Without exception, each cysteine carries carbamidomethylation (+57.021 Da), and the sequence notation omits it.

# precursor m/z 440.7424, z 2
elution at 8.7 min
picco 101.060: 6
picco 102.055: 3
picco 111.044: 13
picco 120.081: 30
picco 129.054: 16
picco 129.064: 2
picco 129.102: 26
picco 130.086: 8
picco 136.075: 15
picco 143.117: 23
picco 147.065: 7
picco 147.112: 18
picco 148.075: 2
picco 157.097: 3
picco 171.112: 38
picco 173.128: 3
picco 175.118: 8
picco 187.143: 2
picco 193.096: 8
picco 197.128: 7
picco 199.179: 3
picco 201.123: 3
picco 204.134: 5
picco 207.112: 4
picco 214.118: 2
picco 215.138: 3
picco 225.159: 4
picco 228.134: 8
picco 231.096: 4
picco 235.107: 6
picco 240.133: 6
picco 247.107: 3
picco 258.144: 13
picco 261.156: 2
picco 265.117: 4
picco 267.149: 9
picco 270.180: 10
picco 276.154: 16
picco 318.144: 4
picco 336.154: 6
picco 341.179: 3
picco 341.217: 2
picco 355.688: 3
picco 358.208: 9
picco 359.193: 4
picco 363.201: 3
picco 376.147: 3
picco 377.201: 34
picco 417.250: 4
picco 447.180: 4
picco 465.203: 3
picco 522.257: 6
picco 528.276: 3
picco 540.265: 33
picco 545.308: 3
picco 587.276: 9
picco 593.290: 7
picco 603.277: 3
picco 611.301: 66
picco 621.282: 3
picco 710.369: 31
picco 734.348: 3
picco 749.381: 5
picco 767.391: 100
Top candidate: LGVAYTEK
Estimated probability: 99%
Monoisotopic mass: 879.4702 Da
Matched intensity: 72%
Bond coverage: 7 of 7
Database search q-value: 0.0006
From protein: Acyl-coenzyme A oxidase (DDB_G0277477, Q8MMS1)
Position in protein: 535-542
Observed mass: 879.470 Da
Matched peaks: y7 767.391; y5 611.301; b2 171.112; y3 377.201; y4 540.265; y6 710.369; y1-H2O 129.102; a2 143.117; y1 147.112; y2 276.154; imm. Y 136.075; y2-H2O 258.144; b3 270.180; internal GVA 228.134; y1-NH3 130.086; y5-H2O 593.290; y4-H2O 522.257; internal AY 235.107; internal AYT 336.154; y7-H2O 749.381; y3-H2O 359.193; internal YT 265.117; internal AY-CO 207.112; internal AYT-H2O 318.144; internal TE 231.096; internal GV 157.097; imm. E 102.055; internal YT-H2O 247.107; y6²⁺ 355.688; b4 341.217

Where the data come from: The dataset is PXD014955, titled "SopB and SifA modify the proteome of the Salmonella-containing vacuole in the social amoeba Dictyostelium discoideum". Organisms in this study: Dictyostelium discoideum and Salmonella enterica subsp. enterica serovar Typhimurium str. 14028S. Vacuole-enriched fractions run on NuPAGE 4-12% gel, each lane cut into 10 slices, reduced, alkylated, in-gel trypsin digestion, C18 desalting; nano-LC (EASY-nLC 1000, 15 cm C18, 30 min gradient) on Q Exactive Plus, DDA top-10 HCD. The proteins had been digested by trypsin. Fragmentation by HCD.